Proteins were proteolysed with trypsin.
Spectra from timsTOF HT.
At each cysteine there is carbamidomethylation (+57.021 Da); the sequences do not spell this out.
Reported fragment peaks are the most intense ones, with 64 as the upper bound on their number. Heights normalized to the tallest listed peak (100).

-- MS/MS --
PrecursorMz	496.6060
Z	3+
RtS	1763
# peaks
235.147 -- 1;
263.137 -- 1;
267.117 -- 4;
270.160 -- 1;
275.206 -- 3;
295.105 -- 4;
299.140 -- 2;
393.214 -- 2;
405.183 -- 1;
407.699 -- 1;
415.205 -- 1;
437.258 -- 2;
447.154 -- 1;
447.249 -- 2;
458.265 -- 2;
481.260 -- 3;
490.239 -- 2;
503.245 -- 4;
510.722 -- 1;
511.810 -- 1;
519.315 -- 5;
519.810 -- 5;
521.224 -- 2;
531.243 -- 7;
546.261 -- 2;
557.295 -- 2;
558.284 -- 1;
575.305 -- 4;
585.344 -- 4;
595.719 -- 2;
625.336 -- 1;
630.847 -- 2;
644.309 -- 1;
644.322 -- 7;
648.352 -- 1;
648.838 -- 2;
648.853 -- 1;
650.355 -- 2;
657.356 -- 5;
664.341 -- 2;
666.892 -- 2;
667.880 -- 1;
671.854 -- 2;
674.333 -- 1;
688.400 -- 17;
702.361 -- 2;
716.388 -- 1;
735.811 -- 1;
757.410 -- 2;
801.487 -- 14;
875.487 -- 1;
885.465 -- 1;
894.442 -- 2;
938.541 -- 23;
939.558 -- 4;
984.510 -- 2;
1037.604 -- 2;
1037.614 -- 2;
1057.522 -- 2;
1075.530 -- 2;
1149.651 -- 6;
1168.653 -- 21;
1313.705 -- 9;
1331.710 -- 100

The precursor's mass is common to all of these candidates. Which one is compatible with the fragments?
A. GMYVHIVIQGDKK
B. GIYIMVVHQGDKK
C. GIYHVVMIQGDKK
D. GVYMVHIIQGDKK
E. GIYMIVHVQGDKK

D, GVYMVHIIQGDKK. Matched b and y ions per candidate: 6 for A, 3 for B, 4 for C, 10 for D and 3 for E.

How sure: confident
Peak identities: {"1331.710": "y11", "938.541": "y8", "1168.653": "y10", "688.400": "y6", "801.487": "y7", "1313.705": "y11-H2O", "657.356": "y11-H2O++", "519.315": "y9++", "575.305": "y5", "481.260": "int(MVHI)", "275.206": "y2", "447.249": "y4", "1037.614": "y9", "557.295": "y5-H2O", "263.137": "int(VY)", "558.284": "y5-NH3"}